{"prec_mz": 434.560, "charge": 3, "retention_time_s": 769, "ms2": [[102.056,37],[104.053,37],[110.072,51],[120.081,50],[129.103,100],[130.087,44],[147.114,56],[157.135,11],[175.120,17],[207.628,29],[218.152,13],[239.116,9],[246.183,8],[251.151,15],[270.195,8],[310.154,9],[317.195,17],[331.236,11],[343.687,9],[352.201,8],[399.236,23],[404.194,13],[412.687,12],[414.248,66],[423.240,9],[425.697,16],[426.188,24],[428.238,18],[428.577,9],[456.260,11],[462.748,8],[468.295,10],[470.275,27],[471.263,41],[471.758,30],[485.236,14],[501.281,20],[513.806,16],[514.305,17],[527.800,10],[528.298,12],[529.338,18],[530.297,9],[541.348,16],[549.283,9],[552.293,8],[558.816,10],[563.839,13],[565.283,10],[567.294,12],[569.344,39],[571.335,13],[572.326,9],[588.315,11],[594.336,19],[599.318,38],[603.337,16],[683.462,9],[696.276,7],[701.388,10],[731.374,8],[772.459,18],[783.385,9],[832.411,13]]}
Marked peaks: y1 +R = 175.12; y3 +AA = 317.20; y4 +P = 414.25; y4^2 = 207.63; y5 +S = 501.28; y6 +S = 588.32; b3 +TAH = 310.15; b4 +L = 423.24; b6 +GS = 567.29; b6-H2O = 549.28; b8-H2O = 783.39; immonium H = 110.07; immonium F = 120.08
First choice: TAHLGSFSSPAAR
Probability: 0.99
Protein match: ABC transporter (DEACI_0591, A0A8S0Y1T7) | Species: Acididesulfobacillus acetoxydans | Neutral mass: 1300.658 Da | Order not shown by the fragments: T1-H3, G5-S6
Further peaks fit a co-eluting peptide: RLEAEMTHLAK (3+), giving y1 = 147.11; y2 = 218.15; b2 = 270.20; y3 = 331.24; b3 = 399.24; y4 = 468.30; b4 = 470.28; y5 = 569.34; b5 = 599.32

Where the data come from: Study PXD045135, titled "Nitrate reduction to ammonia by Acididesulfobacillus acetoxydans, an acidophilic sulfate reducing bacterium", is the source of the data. Sampled organism(s): Acididesulfobacillus acetoxydans. Sample details: strain: DSM 29876; material: cells; medium: anoxic basal medium with glycerol and yeast extract; time: mid-exponential phase; treatment: nitrate as electron acceptor (20 mM nitrate). The enzyme used for digestion was trypsin. Fragment spectra were generated by HCD and measured on Orbitrap Exploris 480.